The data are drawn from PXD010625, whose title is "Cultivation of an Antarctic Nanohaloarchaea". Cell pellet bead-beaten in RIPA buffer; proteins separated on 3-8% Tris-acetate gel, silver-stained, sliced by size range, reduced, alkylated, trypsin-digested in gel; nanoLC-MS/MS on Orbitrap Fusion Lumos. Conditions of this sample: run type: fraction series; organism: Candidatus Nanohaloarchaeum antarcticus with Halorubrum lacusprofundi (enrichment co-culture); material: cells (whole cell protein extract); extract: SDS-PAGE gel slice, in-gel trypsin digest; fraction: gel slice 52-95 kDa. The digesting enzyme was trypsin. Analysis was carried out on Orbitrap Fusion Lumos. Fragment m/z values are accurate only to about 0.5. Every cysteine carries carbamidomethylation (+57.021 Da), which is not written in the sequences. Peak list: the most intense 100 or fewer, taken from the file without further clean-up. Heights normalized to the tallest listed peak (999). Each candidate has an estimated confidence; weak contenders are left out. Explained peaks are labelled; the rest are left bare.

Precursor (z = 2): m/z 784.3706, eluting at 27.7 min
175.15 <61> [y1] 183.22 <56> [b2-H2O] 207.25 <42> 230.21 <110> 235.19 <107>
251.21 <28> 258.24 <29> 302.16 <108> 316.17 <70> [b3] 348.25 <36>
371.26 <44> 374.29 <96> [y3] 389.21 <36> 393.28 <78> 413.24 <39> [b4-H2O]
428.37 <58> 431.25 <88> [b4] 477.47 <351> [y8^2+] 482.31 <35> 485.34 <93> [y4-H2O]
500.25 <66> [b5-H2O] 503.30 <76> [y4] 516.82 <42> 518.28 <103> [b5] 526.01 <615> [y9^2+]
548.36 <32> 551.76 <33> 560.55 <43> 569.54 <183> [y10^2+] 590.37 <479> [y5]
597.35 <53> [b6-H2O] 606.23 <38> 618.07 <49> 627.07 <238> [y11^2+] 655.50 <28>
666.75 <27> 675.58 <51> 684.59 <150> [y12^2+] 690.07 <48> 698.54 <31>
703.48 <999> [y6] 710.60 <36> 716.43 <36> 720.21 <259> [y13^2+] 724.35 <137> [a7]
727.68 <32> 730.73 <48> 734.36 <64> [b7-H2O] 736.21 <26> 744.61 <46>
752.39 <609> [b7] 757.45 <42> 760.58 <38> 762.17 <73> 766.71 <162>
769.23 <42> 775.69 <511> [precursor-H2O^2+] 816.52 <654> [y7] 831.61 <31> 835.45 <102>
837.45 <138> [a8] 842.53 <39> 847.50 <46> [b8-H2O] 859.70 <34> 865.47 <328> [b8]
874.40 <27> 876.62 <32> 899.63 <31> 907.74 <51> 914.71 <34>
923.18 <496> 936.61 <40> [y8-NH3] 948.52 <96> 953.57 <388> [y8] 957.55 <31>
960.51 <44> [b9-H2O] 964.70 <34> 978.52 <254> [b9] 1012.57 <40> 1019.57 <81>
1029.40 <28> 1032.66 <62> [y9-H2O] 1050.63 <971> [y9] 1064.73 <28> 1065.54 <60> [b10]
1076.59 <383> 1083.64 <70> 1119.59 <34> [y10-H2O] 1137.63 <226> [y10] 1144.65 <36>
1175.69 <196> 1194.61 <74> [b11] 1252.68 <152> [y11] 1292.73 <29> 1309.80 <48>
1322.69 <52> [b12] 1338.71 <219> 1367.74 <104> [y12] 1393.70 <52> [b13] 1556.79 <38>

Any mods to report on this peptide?
Yes. Modification list: acetylation on the N-terminus.

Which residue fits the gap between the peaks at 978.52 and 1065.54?
The match is serine (S): gap 87.02, residue mass 87.03.

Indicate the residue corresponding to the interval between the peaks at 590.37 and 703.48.
The spacing comes out at 113.11. That corresponds to leucine or isoleucine (L/I), residue mass 113.08.

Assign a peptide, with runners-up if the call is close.
  (ac)-SADDSPHILSEQAR, probability 99%

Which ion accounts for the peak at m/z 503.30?
m/z 503.30 = y4; the last 4 residues (EQAR), charge 1+.